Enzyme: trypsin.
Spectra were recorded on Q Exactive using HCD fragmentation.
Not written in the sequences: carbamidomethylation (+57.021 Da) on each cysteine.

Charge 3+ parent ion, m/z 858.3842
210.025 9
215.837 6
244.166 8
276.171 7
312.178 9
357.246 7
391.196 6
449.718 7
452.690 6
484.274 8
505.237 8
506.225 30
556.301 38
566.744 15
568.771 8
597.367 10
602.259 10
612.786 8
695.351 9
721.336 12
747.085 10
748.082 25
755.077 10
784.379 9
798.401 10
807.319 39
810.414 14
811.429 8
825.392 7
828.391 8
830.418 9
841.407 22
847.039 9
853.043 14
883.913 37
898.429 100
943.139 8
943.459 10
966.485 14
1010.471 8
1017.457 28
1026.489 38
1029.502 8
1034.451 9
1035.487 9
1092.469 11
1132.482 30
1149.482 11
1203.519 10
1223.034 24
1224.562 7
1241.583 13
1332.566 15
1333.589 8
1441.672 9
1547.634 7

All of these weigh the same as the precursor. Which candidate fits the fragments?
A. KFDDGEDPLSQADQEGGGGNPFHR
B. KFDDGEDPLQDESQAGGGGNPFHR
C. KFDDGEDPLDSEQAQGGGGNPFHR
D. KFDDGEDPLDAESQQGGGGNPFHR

D (KFDDGEDPLDAESQQGGGGNPFHR). Matches (b and y ions) = 16 for A, 16 for B, 22 for C and 26 for D.

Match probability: 99%
Labelled peaks:
m/z 898.429: y9
m/z 807.319: b7
m/z 1026.489: y10
m/z 556.301: y4
m/z 883.913: y17 2+
m/z 1132.482: b10
m/z 506.225: b4
m/z 1017.457: b9
m/z 1223.034: y23 2+
m/z 841.407: y8
m/z 566.744: b10 2+
m/z 1332.566: b12
m/z 1241.583: y12
m/z 721.336: y14 2+
m/z 1149.482: y22 2+
m/z 1203.519: b11
m/z 602.259: b11 2+
m/z 784.379: y7
m/z 312.178: y2
m/z 1034.451: y20 2+
m/z 1441.672: y14
m/z 612.786: y12-NH3 2+
m/z 505.237: y10-NH3 2+
m/z 1224.562: y12-NH3
m/z 1547.634: b14
m/z 276.171: b2
m/z 449.718: y9 2+
m/z 391.196: b3
m/z 452.690: b8 2+